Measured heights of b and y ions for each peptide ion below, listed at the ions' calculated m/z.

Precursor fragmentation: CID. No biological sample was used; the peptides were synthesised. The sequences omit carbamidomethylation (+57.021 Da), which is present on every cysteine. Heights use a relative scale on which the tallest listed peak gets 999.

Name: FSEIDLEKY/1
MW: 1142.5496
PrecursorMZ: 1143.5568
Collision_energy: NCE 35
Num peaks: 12
364.150 70 b(3)
439.219 90 y(3)
477.234 150 b(4)
552.303 380 y(4)
592.261 430 b(5)
667.330 320 y(5)
705.345 360 b(6)
780.414 290 y(6)
834.388 999 b(7)
909.456 140 y(7)
962.483 440 b(8)
996.488 50 y(8)

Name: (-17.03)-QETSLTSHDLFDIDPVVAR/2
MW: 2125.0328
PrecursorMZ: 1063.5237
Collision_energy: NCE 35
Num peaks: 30
345.224 10 y(3)
429.162 10 b(4)
541.346 999 y(5)
542.246 330 b(5)
643.293 40 b(6)
656.373 100 y(6)
698.865 50 y(12)++
742.381 30 y(13)++
769.457 190 y(7)
793.354 40 b(14)++
849.446 80 y(15)++
867.384 50 b(8)
884.484 170 y(8)
892.963 20 y(16)++
943.486 60 y(17)++
982.411 180 b(9)
1031.552 180 y(9)
1095.495 130 b(10)
1144.636 150 y(10)
1242.564 120 b(11)
1259.663 180 y(11)
1357.591 220 b(12)
1396.722 100 y(12)
1470.675 90 b(13)
1483.754 100 y(13)
1584.802 50 y(14)
1585.702 519 b(14)
1781.823 10 b(16)
1880.891 20 b(17)
1951.928 10 b(18)

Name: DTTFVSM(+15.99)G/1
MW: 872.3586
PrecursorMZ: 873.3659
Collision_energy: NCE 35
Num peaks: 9
310.107 180 y(3)
409.175 230 y(4)
465.198 140 b(4)
556.244 260 y(5)
564.266 999 b(5)
651.298 300 b(6)
657.291 240 y(6)
758.339 20 y(7)
798.334 729 b(7)

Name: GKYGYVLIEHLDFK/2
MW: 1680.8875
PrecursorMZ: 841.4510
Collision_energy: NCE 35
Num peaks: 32
294.181 480 y(2)
349.187 104 b(3)
406.208 65 b(4)
409.208 130 y(3)
512.279 52 b(9)++
522.292 182 y(4)
557.319 39 y(9)++
569.272 246 b(5)
580.809 26 b(10)++
637.351 39 b(11)++
638.850 65 y(10)++
659.351 506 y(5)
667.361 78 y(11)++
668.340 532 b(6)
694.864 117 b(12)++
748.893 869 y(12)++
768.398 467 b(13)++
781.424 467 b(7)
788.394 700 y(6)
812.940 52 y(13)++
894.508 467 b(8)
901.478 779 y(7)
1014.562 999 y(8)
1023.551 285 b(9)
1113.630 597 y(9)
1160.610 195 b(10)
1273.694 285 b(11)
1276.694 169 y(10)
1333.715 337 y(11)
1388.721 999 b(12)
1496.778 156 y(12)
1535.789 65 b(13)

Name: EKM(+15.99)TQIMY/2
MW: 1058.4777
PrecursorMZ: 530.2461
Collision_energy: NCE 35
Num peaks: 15
182.081 999 y(1)
313.122 835 y(2)
374.189 194 b(6)++
405.180 45 b(3)
426.206 820 y(3)
439.709 820 b(7)++
465.725 30 y(7)++
506.228 119 b(4)
554.264 149 y(4)
634.286 507 b(5)
655.312 45 y(5)
747.371 328 b(6)
802.347 89 y(6)
878.411 760 b(7)
930.442 30 y(7)

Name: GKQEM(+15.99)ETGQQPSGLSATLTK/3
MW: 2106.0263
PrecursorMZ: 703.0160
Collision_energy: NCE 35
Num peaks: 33
314.182 30 b(3)
443.225 20 b(4)
462.292 30 y(4)
487.779 569 y(10)++
503.219 90 b(9)++
533.329 40 y(5)
551.809 80 y(11)++
567.248 849 b(10)++
590.260 40 b(5)
615.838 70 y(12)++
620.361 130 y(6)
644.349 30 y(13)++
659.291 100 b(12)++
687.801 60 b(13)++
694.873 80 y(14)++
719.303 40 b(6)
733.445 40 y(7)
744.343 70 b(14)++
759.394 20 y(15)++
787.859 30 b(15)++
790.467 100 y(8)
820.351 100 b(7)
823.378 20 b(16)++
832.912 10 y(16)++
873.902 20 b(17)++
877.372 110 b(8)
930.444 50 b(18)++
961.462 20 y(18)++
974.552 999 y(10)
980.968 20 b(19)++
1005.431 150 b(9)
1102.610 50 y(11)
1133.489 250 b(10)

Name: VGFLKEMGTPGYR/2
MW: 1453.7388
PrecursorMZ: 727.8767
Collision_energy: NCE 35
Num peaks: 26
304.166 180 b(3)
338.182 10 y(2)
395.204 20 y(3)
417.250 170 b(4)
455.708 10 y(8)++
482.252 10 b(9)++
492.257 460 y(4)
519.755 160 y(9)++
545.345 70 b(5)
576.298 190 y(10)++
593.304 140 y(5)
640.821 20 b(12)++
649.832 90 y(11)++
650.326 519 y(6)
674.387 210 b(6)
678.342 160 y(12)++
781.366 529 y(7)
805.428 190 b(7)
862.449 90 b(8)
910.409 999 y(8)
963.497 250 b(9)
1038.504 370 y(9)
1117.571 10 b(11)
1151.588 50 y(10)
1280.634 50 b(12)
1298.656 20 y(11)

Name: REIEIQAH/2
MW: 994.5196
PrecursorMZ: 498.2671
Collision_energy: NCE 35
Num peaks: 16
156.077 310 y(1)
227.114 180 y(2)
286.151 20 b(2)
321.184 20 b(5)++
355.172 30 y(3)
385.214 30 b(6)++
399.235 20 b(3)
420.732 30 b(7)++
468.257 130 y(4)
528.278 170 b(4)
597.299 10 y(5)
641.362 170 b(5)
710.383 10 y(6)
769.420 370 b(6)
839.426 20 y(7)
840.457 999 b(7)

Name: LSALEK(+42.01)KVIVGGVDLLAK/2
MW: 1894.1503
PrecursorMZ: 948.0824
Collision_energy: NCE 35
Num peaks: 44
272.160 80 b(3)
331.234 40 y(3)
385.245 110 b(4)
436.266 30 y(9)++
444.318 150 y(4)
492.808 20 y(10)++
512.824 170 b(9)++
514.287 140 b(5)
542.342 40 y(11)++
559.345 120 y(5)
562.358 30 b(10)++
590.869 40 b(11)++
606.390 30 y(12)++
619.379 20 b(12)++
658.413 50 y(6)
668.914 70 b(13)++
684.393 360 b(6)
691.443 110 y(13)++
715.435 210 y(7)
726.427 90 b(14)++
755.964 80 y(14)++
772.456 999 y(8)
782.969 100 b(15)++
812.488 400 b(7)
839.511 90 b(16)++
848.024 310 y(16)++
871.525 549 y(9)
891.540 140 y(17)++
911.556 649 b(8)
984.609 759 y(10)
1024.640 400 b(9)
1083.677 779 y(11)
1123.708 679 b(10)
1180.730 140 b(11)
1211.772 529 y(12)
1237.751 60 b(12)
1336.820 140 b(13)
1381.878 330 y(13)
1451.847 180 b(14)
1510.920 140 y(14)
1564.931 110 b(15)
1624.004 260 y(15)
1678.015 90 b(16)
1749.052 70 b(17)

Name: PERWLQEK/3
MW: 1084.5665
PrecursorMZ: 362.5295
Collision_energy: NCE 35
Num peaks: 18
147.113 80 y(1)
192.106 20 b(3)++
227.103 30 b(2)
259.153 20 y(4)++
276.155 30 y(2)
285.145 30 b(4)++
341.687 70 b(5)++
383.204 60 b(3)
404.214 40 y(3)
405.716 140 b(6)++
430.243 270 y(6)++
470.238 280 b(7)++
494.764 999 y(7)++
517.298 30 y(4)
569.283 30 b(4)
682.367 70 b(5)
703.377 10 y(5)
810.426 30 b(6)

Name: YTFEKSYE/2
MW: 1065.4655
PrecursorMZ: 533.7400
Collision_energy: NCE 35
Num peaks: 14
265.118 320 b(2)
311.124 30 y(2)
398.156 30 y(3)
401.685 90 y(6)++
452.208 10 y(7)++
460.213 40 b(7)++
526.251 70 y(4)
541.229 20 b(4)
655.293 140 y(5)
669.324 10 b(5)
756.356 40 b(6)
802.362 999 y(6)
903.409 80 y(7)
919.420 140 b(7)

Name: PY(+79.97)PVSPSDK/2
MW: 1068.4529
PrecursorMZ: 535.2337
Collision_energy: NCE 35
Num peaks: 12
262.140 50 y(2)
341.090 619 b(2)
349.172 40 y(3)
438.142 20 b(3)
446.225 260 y(4)
486.707 30 y(8)++
624.243 160 b(5)
632.325 20 y(6)
729.378 999 y(7)
808.328 40 b(7)
923.355 180 b(8)
972.407 50 y(8)

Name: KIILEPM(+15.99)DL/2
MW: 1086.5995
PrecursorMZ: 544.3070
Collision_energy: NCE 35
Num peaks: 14
242.186 10 b(2)
247.129 50 y(2)
355.270 120 b(3)
394.164 10 y(3)
421.246 10 b(7)++
468.354 270 b(4)
478.760 170 b(8)++
491.217 999 y(4)
597.397 939 b(5)
620.260 190 y(5)
733.344 150 y(6)
841.485 110 b(7)
846.428 30 y(7)
956.512 90 b(8)